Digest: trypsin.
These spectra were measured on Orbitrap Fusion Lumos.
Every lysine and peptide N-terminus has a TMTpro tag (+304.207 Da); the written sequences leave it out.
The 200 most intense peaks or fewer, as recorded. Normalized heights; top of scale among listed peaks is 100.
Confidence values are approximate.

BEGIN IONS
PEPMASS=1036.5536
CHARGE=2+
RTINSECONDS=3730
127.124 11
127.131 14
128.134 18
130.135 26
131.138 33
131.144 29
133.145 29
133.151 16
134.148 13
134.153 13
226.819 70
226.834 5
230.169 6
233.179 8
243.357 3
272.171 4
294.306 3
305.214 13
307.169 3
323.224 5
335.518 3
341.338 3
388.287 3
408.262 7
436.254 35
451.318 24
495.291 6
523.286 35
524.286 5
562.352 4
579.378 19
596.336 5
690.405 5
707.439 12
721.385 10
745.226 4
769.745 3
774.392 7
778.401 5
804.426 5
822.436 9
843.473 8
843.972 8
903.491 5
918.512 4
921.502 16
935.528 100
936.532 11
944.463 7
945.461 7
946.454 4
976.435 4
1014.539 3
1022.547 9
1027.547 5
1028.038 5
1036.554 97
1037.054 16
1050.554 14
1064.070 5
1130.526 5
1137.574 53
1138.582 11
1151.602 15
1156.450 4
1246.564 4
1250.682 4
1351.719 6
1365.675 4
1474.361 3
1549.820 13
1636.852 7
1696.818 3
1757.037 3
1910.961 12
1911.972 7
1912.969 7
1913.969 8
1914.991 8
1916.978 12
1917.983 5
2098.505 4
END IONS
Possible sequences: {"MSPTTVTDPMQQK": "99%"}
Modified residues: only the fixed ones | Theoretical neutral mass: 2071.0939 Da | Precursor error: -0.6 ppm | Bond coverage: 10 of 12 | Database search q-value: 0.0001 | Observed mass: 2071.093 Da
Fragment annotation:
127.124 → tag reporter
127.131 → tag reporter
128.134 → tag reporter
130.135 → tag reporter
131.138 → tag reporter
131.144 → tag reporter
133.145 → tag reporter
133.151 → tag reporter
134.148 → tag reporter
134.153 → tag reporter
305.214 → whole tag
408.262 → a1
436.254 → b1
451.318 → y1
495.291 → a2
523.286 → b2
524.286 → b2 13C
562.352 → y2-NH3
579.378 → y2
690.405 → y3-NH3
707.439 → y3
721.385 → b4
804.426 → b5-H2O
822.436 → b5
903.491 → b6-H2O
921.502 → b6
935.528 → y5
936.532 → y5 13C
1022.547 → b7
1027.547 → parent-H2O++
1036.554 → parent++
1037.054 → parent++ 13C
1050.554 → y6
1137.574 → b8
1138.582 → b8 13C
1151.602 → y7
1250.682 → y8
1351.719 → y9
1365.675 → b10
1549.820 → y11
1636.852 → y12